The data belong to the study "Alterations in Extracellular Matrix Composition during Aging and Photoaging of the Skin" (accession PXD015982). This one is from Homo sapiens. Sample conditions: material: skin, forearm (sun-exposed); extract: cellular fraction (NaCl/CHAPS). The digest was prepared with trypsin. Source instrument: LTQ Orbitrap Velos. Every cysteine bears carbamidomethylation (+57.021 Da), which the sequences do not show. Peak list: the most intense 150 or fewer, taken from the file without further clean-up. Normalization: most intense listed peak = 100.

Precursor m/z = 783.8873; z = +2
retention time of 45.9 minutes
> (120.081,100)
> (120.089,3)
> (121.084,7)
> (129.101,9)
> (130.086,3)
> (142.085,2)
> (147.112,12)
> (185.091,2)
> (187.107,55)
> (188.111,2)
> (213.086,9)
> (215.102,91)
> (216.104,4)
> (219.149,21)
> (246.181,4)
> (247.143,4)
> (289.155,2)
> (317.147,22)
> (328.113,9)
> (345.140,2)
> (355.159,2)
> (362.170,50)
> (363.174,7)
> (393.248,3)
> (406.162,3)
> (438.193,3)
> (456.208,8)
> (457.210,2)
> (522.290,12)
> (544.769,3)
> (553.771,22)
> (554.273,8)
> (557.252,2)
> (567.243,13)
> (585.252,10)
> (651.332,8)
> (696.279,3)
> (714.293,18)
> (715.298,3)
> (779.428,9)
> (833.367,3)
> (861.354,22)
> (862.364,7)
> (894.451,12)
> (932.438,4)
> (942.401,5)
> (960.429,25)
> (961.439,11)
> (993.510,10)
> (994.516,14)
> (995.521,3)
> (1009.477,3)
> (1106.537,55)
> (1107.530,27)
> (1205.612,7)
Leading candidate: DVFVPDDKQ[Deamidated]EFVK
Reliability: confident, 98%
Could also be: n/a
Chemical formula: C72H107N15O24
Error: -0.8 ppm
Intensity explained: 76%
Cleavages seen: 11 of 12
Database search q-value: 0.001
Residues whose order the peaks leave open: D1-V2
Peaks accounted for:
147.112	y1
246.181	y2
393.248	y3
522.290	y4
651.332	y5
779.428	y6
894.451	y7
1009.477	y8
1106.537	y9
553.771	y9^2
1205.612	y10
215.102	b2
362.170	b3
129.101	y1-H2O
130.086	y1-NH3
544.769	y9-H2O^2
187.107	a2
185.091	int(PD-CO)
213.086	int(PD)
219.149	int(VF-CO)
247.143	int(VF)
328.113	int(PDD)
406.162	int(Q[Deamidated]EF)
456.208	int(PDDK)
585.252	int(PDDKQ[Deamidated])
714.293	int(PDDKQ[Deamidated]E)
120.081	imm F
121.084	imm F+i
188.111	a2+i
216.104	b2+i
363.174	b3+i
457.210	int(PDDK)+i
554.273	y9^2+i
715.298	int(PDDKQ[Deamidated]E)+i